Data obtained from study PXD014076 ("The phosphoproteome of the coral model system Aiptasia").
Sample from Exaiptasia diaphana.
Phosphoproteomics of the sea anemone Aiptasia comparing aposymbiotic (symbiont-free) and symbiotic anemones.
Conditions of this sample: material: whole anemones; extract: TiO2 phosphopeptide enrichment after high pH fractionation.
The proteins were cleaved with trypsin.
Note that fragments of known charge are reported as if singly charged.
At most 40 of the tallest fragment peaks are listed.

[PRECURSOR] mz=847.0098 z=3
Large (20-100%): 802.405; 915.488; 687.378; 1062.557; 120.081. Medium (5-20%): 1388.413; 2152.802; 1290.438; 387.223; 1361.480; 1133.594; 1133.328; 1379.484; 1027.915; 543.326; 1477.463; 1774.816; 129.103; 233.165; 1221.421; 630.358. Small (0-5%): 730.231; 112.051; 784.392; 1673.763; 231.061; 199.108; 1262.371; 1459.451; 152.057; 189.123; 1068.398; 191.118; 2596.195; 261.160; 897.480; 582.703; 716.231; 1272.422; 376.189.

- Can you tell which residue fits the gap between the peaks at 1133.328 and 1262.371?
  Measured gap 129.043 versus residue mass 129.043: a match to glutamate (E).

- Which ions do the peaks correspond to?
  y2 +AV (189.123), y4 +PT (387.223), y5 +R (543.326), y6 +S (630.358), y7 +G (687.378), y8 +D (802.405), y9 +L (915.488), y10 +F (1062.557), y11 +A (1133.594), b2 +DD (231.061), b9 (1133.328), b10 +E (1262.371), b13 +GSA (1477.463), b19 (2152.802), y8-H2O (784.392), y9-H2O (897.480), b10-H3PO4 2+ (582.703), b11-H3PO4 (1221.421), b12-H2O (1388.413), b13-H3PO4 (1379.484), b13-H2O (1459.451), b13-H2O 2+ (730.231), b19-H3PO4 2+ (1027.915), PT internal (199.108), FL-CO internal (233.165), FL internal (261.160), FLD internal (376.189), imm. F (120.081)

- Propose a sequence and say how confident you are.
  DDFDKDS(ph)DDEGSAFLDGSRPTAV, very strong, 99%

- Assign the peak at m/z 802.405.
  mz=802.405; ion=y8; description=the last 8 residues (DGSRPTAV), charge 1+

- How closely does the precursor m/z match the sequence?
  The calculated m/z equals 847.0097; accordingly, the error equals +0.2 ppm.

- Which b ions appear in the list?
  b2, b9, b10, b13 and b19.